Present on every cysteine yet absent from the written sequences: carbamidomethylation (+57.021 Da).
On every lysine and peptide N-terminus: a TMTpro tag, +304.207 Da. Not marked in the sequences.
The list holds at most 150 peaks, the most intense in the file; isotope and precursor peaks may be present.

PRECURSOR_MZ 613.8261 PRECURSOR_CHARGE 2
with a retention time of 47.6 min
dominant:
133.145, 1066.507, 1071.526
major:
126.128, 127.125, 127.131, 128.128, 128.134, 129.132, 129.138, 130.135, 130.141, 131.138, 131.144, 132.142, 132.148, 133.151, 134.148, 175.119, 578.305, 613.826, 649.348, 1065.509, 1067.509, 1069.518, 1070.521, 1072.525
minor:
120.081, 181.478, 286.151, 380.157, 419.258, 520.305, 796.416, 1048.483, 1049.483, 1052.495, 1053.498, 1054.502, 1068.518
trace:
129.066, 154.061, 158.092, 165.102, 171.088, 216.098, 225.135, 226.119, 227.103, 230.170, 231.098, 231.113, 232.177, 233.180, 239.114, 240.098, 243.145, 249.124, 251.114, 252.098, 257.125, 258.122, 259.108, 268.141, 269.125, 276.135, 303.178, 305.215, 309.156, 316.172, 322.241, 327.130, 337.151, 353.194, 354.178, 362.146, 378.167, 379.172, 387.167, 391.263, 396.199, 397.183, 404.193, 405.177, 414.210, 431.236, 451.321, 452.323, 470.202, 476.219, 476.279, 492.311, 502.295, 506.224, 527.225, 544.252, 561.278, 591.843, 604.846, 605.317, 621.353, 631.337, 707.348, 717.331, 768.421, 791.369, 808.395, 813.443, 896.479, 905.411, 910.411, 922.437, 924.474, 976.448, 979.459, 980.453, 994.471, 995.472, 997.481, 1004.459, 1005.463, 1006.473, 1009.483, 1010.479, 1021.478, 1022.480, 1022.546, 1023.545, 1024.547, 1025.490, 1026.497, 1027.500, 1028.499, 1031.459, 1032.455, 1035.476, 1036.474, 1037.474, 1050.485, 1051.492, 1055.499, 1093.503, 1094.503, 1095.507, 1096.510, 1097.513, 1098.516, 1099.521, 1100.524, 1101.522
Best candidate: NTEFQQR
Probability correct: 99%
Molecular formula: C46[13C]7H84N14[15N]2O17; Theoretical neutral mass: 1225.6376 Da; Measured neutral mass: 1225.638 Da
Annotated peaks: 120.08 Imm-F, 126.13 reporter ion, 127.13 reporter ion, 127.13 reporter ion, 128.13 reporter ion, 128.13 reporter ion, 129.13 reporter ion, 129.14 reporter ion, 130.14 reporter ion, 130.14 reporter ion, 131.14 reporter ion, 131.14 reporter ion, 132.14 reporter ion, 132.15 reporter ion, 133.15 reporter ion, 133.15 reporter ion, 134.15 reporter ion, 158.09 y(1)-NH3, 175.12 y(1), 286.15 y(2)-NH3, 303.18 y(2), 305.22 tag ion, 354.18 y(5)++, 378.17 internal TEF, 387.17 internal EFQ-H2O, 391.26 a(1), 404.19 internal FQQ, 405.18 internal EFQ, 414.21 y(3)-NH3, 419.26 b(1), 431.24 y(3), 492.31 a(2), 502.30 b(2)-H2O, 506.22 internal TEFQ, 520.31 b(2), 561.28 y(4)-NH3, 578.31 y(4), 605.32 precursor-NH3++, 613.83 precursor++, 621.35 a(3), 631.34 b(3)-H2O, 649.35 b(3), 707.35 y(5), 768.42 a(4), 791.37 y(6)-NH3, 796.42 b(4), 808.40 y(6), 896.48 a(5), 924.47 b(5)

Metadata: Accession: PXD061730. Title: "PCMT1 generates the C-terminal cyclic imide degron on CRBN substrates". The study's record names Homo sapiens and Mus musculus. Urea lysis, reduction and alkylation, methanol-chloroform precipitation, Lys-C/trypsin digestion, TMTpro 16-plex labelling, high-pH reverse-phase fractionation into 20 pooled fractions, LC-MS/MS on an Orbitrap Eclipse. The sample: run type: fraction series; material: hippocampus; tmt channels: wild type and Crbn knockout mice (4 each); fraction: 14. The proteins underwent trypsin digestion. Which instrument and fragmentation? Orbitrap Eclipse and HCD.